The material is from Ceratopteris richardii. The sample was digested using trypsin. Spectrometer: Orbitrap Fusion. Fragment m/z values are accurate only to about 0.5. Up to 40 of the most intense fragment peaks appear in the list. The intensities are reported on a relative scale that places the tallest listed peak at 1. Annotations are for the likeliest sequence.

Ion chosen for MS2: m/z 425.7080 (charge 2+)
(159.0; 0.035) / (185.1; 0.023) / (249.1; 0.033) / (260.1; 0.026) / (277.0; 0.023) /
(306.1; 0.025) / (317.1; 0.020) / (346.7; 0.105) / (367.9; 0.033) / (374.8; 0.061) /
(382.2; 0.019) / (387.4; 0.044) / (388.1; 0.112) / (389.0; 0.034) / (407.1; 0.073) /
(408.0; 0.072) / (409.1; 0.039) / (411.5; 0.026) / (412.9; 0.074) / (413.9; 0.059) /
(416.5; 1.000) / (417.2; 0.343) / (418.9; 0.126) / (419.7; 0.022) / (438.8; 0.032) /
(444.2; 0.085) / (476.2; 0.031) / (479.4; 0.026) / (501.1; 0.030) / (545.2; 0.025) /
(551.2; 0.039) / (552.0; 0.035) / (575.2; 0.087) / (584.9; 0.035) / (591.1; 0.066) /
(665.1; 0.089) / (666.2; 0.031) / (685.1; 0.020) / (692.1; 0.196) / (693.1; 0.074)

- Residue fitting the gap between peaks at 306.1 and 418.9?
  gap=112.8; residue=leucine or isoleucine (L/I); residue mass=113.1

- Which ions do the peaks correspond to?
  y2 306.1
y3 418.9
y5 591.1
y6 692.1
y6++ 346.7
b2 159.0
b3 260.1
b4 374.8
b6 545.2
prec-H2O++ 416.5
y6 iso1 693.1

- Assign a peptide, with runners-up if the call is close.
  SATDGLMR - confident, 98%

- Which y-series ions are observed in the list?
  y2, y3, y5 and y6.

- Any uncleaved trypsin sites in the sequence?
  Zero.

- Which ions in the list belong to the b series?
  b2, b3, b4 and b6.

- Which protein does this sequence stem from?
  ATP synthase subunit beta (KP509_09G048700, A0A8T2UAB2), residues 78 to 85 (other genes whose proteins hold it: 7).